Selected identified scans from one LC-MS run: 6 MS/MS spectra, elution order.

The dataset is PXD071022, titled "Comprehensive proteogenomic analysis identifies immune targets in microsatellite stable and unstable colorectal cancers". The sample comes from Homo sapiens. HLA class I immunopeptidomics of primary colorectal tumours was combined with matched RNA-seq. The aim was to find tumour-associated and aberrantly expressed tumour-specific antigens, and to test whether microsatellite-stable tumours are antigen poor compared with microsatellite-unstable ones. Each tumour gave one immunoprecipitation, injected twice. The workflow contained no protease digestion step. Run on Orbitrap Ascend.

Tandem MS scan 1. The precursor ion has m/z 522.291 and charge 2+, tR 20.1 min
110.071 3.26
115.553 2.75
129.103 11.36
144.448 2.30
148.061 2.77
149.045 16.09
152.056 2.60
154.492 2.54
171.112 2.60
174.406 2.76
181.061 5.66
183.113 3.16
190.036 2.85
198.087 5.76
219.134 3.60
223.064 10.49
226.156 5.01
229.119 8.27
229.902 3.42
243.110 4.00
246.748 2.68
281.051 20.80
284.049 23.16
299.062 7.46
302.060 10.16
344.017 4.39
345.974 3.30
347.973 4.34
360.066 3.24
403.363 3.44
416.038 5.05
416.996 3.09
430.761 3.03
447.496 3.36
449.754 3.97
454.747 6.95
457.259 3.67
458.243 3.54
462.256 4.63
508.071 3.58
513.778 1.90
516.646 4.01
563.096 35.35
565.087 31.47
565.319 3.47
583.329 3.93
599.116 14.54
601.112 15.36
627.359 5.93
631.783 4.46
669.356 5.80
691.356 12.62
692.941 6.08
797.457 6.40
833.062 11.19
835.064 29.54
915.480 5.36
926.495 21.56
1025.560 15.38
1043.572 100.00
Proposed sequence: KPIGADSKEV
Reliability: fairly high, 90%
Fragment ions: y4 (462.26), y9 (915.48), y9^2+ (458.24), b2 (226.16), b7 (669.36), b8 (797.46), b9 (926.50), y2-H2O (229.12), b9-H2O^2+ (454.75), precursor-NH3^2+ (513.78), precursor (1043.57)

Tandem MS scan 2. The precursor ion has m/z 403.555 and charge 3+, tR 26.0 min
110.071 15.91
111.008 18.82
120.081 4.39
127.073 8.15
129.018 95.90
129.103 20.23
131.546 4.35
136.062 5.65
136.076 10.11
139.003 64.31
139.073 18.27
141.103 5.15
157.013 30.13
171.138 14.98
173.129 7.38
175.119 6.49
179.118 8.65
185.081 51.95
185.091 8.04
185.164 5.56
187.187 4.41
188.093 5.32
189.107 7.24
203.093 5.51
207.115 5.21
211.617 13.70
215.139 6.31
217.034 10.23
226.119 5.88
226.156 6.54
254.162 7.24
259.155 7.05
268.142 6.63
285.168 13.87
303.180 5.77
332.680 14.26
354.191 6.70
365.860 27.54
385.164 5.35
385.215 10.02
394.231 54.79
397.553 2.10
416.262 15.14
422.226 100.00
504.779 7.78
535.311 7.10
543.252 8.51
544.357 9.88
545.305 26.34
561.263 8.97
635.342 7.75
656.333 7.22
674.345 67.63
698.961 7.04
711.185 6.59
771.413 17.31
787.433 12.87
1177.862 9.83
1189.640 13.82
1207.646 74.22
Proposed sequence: RQHLEEQRL
Reliability: high, 99%
Fragment ions: y3 (416.26), y4 (545.31), y5 (674.35), y6 (787.43), b2 (285.17), b3 (422.23), b3^2+ (211.62), b4 (535.31), b5^2+ (332.68), y5-H2O (656.33), y6-H2O^2+ (385.22), b2-NH3 (268.14), b4-H2O^2+ (259.16), a3 (394.23), precursor-H2O^3+ (397.55), internal-EEQR (543.25), H immonium (110.07)

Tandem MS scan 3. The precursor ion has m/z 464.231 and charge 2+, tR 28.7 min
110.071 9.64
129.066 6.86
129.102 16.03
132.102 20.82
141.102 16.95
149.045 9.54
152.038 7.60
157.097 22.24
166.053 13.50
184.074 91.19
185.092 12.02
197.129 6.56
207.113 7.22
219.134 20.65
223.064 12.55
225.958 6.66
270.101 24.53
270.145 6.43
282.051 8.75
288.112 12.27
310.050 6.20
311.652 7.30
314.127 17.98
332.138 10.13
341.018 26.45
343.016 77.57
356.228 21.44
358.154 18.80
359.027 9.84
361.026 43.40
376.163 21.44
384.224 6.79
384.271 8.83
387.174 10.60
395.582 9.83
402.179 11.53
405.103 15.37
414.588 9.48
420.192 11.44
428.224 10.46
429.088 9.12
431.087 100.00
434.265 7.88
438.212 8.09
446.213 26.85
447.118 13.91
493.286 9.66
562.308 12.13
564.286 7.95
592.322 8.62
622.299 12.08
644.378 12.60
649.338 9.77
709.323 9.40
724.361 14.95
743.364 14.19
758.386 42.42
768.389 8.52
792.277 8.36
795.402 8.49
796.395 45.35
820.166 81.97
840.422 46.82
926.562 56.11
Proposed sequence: SPSNHVSSL
Reliability: fairly high, 90%
Fragment ions: y1 (132.10), y2 (219.13), y7 (743.36), y8 (840.42), b2 (185.09), b6 (622.30), b6^2+ (311.65), b7 (709.32), a2 (157.10), H immonium (110.07)

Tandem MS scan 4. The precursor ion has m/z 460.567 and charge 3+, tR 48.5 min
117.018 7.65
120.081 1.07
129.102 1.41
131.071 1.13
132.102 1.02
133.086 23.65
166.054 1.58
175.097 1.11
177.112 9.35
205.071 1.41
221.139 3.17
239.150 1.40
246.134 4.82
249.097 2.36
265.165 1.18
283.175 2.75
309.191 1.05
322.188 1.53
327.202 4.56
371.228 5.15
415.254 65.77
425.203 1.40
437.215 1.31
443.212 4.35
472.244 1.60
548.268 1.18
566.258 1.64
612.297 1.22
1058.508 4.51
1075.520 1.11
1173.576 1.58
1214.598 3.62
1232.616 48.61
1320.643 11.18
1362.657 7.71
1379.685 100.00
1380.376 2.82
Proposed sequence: RQMRELEDRF
Reliability: fairly high, 90%
Fragment ions: y2 (322.19), y3 (437.22), y4 (566.26), y8^2+ (548.27), y9^2+ (612.30), b7^2+ (472.24), b8 (1058.51), b9 (1214.60), precursor (1379.69), F immonium (120.08)

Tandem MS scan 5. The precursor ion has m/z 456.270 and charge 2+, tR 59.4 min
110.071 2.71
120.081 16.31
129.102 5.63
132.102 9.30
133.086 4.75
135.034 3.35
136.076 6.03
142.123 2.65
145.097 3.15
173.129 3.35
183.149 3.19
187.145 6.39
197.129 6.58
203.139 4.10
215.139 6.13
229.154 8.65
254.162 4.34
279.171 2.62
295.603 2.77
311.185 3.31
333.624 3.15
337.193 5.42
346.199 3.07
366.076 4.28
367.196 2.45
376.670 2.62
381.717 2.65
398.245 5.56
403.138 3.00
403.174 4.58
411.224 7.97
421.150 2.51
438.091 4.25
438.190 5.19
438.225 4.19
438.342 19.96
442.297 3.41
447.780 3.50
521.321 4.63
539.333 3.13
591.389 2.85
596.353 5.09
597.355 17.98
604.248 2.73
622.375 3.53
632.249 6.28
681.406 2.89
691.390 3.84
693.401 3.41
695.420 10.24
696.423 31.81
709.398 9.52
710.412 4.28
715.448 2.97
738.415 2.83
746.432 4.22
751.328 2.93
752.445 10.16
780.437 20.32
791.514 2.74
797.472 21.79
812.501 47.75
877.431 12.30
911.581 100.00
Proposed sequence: RPGPLTSAL
Reliability: fairly high, 90%
Fragment ions: y1 (132.10), y2 (203.14), b2 (254.16), b3 (311.19), b5 (521.32), b6 (622.38), b7 (709.40), b8 (780.44), b7-H2O (691.39), b7-H2O^2+ (346.20), b8-H2O^2+ (381.72), a7 (681.41), a8 (752.45)

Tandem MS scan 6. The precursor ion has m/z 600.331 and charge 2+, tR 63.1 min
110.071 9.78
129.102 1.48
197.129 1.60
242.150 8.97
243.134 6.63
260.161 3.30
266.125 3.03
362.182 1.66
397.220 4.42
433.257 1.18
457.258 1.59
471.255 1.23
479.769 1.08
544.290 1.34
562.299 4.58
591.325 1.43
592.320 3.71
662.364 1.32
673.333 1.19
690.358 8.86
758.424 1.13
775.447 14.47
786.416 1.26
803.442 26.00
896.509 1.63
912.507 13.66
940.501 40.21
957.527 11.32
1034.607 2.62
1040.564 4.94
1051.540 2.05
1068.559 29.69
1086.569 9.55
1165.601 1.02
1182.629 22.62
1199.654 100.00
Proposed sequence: RYLEQLHQL
Reliability: high, 99%
Fragment ions: y2 (260.16), y3 (397.22), b3 (433.26), b4 (562.30), b5 (690.36), b6 (803.44), b7 (940.50), b8 (1068.56), y2-H2O (242.15), y2-NH3 (243.13), b4-H2O (544.29), b5-NH3 (673.33), b6-NH3 (786.42), b8-NH3 (1051.54), a5 (662.36), a6 (775.45), a7 (912.51), a8 (1040.56), precursor-H2O^2+ (591.33), precursor (1199.65), internal-HQ (266.13), H immonium (110.07)